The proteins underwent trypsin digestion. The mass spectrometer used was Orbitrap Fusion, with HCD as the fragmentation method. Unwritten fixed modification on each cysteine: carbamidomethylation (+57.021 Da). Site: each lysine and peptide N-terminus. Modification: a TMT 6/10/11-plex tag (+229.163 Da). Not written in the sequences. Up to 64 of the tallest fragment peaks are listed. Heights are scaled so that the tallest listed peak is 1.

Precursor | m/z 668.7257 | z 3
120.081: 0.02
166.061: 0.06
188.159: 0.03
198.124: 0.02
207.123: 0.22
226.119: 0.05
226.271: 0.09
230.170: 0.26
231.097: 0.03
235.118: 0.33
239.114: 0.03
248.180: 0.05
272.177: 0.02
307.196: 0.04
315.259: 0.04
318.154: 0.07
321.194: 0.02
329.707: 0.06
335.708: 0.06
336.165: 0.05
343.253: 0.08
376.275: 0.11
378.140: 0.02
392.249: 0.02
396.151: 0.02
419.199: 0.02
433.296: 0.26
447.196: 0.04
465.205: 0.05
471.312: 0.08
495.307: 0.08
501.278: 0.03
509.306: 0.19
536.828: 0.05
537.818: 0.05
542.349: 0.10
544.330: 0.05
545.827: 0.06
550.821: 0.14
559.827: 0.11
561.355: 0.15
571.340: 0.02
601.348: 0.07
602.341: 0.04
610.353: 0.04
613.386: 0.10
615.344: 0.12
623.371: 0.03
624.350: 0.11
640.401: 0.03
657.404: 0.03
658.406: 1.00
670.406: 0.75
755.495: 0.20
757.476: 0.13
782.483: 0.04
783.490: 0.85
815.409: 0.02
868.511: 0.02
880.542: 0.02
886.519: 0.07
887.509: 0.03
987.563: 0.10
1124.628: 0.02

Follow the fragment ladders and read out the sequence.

With a charge of 3+, the precursor at m/z 668.7257 amounts to 2003.155 Da as a neutral molecule.

y series | from C-terminus | start H2O + H+ (19.018):
y1 376.275: +357.257 = K(+229.16)
y2 433.296: +57.021 = G
y3 561.355: +128.059 = Q
y4 658.406: +97.051 = P
y5 757.476: +99.070 = V
y6 886.519: +129.043 = E
y7 987.563: +101.044 = T
y8 1124.628: +137.065 = H
Delta (MH+ - last y): 879.53 = a gap, not read here

In the b series, reading runs from the N-terminus and begins at a proton (1.007):
b1 343.253: +342.246 = L/I with the terminal +229.16
b2 471.312: +128.059 = Q
b3 542.349: +71.037 = A
b4 613.386: +71.037 = A
b5 670.406: +57.020 = G
b6 783.490: +113.084 = L/I
b7 880.542: +97.052 = P

This spectrum was matched to LQAAGLPHTEVPQGK, which has a computed mass of 2003.157 Da. Caveat: nothing in these steps tells L from I.

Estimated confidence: confident
Assignments: 658.406 -> y4+, 783.490 -> b6+, 670.406 -> b5+, 235.118 -> int(PH), 230.170 -> tag ion, 433.296 -> y2+, 207.123 -> int(PH-CO), 755.495 -> a6+, 509.306 -> b8++, 561.355 -> y3+, 550.821 -> b9-H2O++, 757.476 -> y5+, 615.344 -> b10-H2O++, 624.350 -> b10++, 559.827 -> b9++, 376.275 -> y1+, 613.386 -> b4+, 542.349 -> b3+, 987.563 -> y7+, 471.312 -> b2+, 343.253 -> b1+, 886.519 -> y6+, 318.154 -> int(PHT-H2O), 329.707 -> y4++, 465.205 -> int(PHTE), 544.330 -> y3-NH3+, 226.119 -> int(PQ), 336.165 -> int(PHT), 602.341 -> y9-H2O++, 315.259 -> a1+, 231.097 -> int(TE), 239.114 -> int(HT), 868.511 -> y6-H2O+, 1124.628 -> y8+, 880.542 -> b7+, 321.194 -> y4-NH3++, 198.124 -> int(PQ-CO)